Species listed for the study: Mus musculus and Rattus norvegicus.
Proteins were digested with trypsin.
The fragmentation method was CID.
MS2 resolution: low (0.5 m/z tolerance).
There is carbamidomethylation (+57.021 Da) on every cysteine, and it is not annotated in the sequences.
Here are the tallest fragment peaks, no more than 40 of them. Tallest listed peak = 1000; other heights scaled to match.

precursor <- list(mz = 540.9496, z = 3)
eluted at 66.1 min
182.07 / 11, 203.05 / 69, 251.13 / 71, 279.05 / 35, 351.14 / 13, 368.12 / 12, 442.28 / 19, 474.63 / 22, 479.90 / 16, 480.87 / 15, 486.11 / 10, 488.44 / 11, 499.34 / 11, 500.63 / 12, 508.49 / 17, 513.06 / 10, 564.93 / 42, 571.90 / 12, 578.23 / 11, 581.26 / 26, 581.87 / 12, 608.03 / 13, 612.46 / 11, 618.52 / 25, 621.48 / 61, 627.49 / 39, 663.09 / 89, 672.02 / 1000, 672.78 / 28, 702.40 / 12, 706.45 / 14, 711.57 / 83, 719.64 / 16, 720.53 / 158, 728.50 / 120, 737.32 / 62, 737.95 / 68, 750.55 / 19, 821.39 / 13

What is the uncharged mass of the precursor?
Computed: 1619.827 Da. Method: (m/z − 1.00728) × 3.

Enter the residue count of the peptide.
13 amino acid residues.

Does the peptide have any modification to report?
No modification to report.

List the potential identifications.
FMTLLGHSRPIWY, 99%

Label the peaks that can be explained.
672.02: y_11^2 | 720.53: b_12^2 | 728.50: y_12-H2O^2 or y_12-NH3^2 | 663.09: b_6 | 711.57: b_12-H2O^2 or b_12-NH3^2 | 737.32: y_12^2 | 621.48: y_10^2 | 564.93: y_9^2 | 627.49: b_11^2 | 279.05: b_2

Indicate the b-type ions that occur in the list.
b2, b6, b11 and b12.

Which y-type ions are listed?
y9, y10, y11 and y12.